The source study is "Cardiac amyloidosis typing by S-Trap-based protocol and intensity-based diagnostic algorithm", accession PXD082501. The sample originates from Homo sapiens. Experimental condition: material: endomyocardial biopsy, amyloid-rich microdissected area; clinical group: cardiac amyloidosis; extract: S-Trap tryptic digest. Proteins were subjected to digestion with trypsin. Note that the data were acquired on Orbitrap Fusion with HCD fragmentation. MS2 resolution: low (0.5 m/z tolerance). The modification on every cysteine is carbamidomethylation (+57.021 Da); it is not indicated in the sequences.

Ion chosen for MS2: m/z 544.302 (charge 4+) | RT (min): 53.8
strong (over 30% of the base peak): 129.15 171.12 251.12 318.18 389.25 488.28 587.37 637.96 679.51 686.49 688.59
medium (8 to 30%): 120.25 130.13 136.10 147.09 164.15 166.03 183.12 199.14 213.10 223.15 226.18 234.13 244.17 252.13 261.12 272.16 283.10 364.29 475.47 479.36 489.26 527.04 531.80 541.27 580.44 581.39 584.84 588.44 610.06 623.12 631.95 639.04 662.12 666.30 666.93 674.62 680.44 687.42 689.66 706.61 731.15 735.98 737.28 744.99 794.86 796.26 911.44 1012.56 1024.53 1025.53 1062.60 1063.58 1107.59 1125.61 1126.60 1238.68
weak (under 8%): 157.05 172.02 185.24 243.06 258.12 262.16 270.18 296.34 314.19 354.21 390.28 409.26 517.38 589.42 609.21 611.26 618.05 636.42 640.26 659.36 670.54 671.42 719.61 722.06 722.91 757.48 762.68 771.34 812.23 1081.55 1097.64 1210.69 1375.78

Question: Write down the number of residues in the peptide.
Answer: Residues: 20.

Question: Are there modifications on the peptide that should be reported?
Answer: Modifications to report: none.

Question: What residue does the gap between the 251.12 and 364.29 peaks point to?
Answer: They sit 113.17 apart, and that matches leucine or isoleucine (L/I) (residue mass 113.08).

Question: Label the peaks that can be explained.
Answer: 147.09 is y1, 261.12 is y2, 318.18 is y3, 389.25 is y4, 488.28 is y5, 587.37 is y6, 686.49 is y7, 251.12 is b2, 364.29 is b3, 479.36 is b4, 475.47 is b8 2+, 1062.60 is b9, 531.80 is b9 2+, 580.44 is b10 2+, 637.96 is b11 2+, 1375.78 is b12, 688.59 is b12 2+, 744.99 is b13 2+, 129.15 is y1-H2O, 243.06 is y2-H2O, 244.17 is y2-NH3, 679.51 is b12-H2O 2+, 735.98 is b13-H2O 2+, 223.15 is a2, 390.28 is y4 M+1, 489.26 is y5 M+1, 588.44 is y6 M+1, 687.42 is y7 M+1

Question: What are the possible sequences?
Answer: IHLDCPGRIPDTIVVVAGNK (99%)

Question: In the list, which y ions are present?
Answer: y1, y2, y3, y4, y5, y6 and y7.

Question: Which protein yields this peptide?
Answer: Myosin-binding protein C, cardiac-type (MYBPC3, Q14896), residues 647 to 666.

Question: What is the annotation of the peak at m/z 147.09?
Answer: The peak at m/z 147.09 is assigned to y1, which represents the last residue (K), charge 1+.